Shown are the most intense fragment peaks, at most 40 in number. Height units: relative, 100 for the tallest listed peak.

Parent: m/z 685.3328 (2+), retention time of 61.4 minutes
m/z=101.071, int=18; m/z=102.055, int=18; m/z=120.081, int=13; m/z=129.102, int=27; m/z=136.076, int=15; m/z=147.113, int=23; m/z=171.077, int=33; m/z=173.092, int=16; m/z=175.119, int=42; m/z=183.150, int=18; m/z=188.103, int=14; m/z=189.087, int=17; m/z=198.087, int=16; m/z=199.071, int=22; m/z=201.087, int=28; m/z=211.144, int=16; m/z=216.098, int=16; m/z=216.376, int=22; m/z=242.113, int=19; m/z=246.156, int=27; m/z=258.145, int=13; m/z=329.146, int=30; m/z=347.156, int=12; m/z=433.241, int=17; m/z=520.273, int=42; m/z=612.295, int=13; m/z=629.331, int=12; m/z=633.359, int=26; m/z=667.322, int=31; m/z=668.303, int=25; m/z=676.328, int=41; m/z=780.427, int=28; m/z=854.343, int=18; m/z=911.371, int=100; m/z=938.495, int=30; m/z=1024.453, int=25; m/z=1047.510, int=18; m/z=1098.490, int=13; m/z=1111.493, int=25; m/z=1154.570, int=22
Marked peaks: 101.07 (a1), 102.06 (Imm-E), 120.08 (Imm-F), 129.10 (y1-18), 147.11 (y1), 188.10 (a2), 198.09 (b2-18), 199.07 (b2-17), 216.10 (b2), 258.15 (y2-17), 433.24 (y4), 520.27 (y5), 612.30 (y12-18^2+), 633.36 (y6), 676.33 (p-18^2+), 780.43 (y7), 938.50 (y9), 1024.45 (b10), 1154.57 (y11)
ID: QSSEGTFLSSAQK
Conf.: 99%
Competing matches: nothing close
Precursor mass error: -0.8 ppm | Share of listed intensity explained: 44% | Cleavages seen: 8 of 12 | Source protein: Isoform 5 of TOM1-like protein 2 (TOM1L2, Q6ZVM7-5) | Location: 369-381 | Observed mass: 1368.651 Da

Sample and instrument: Taxonomy: Homo sapiens. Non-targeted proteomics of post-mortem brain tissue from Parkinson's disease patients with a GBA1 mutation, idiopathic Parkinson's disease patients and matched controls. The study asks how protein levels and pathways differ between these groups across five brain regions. Sample details: material: brain tissue; clinical group: idiopathic Parkinson's disease. The digestion used trypsin. Instrument: Q Exactive HF, HCD.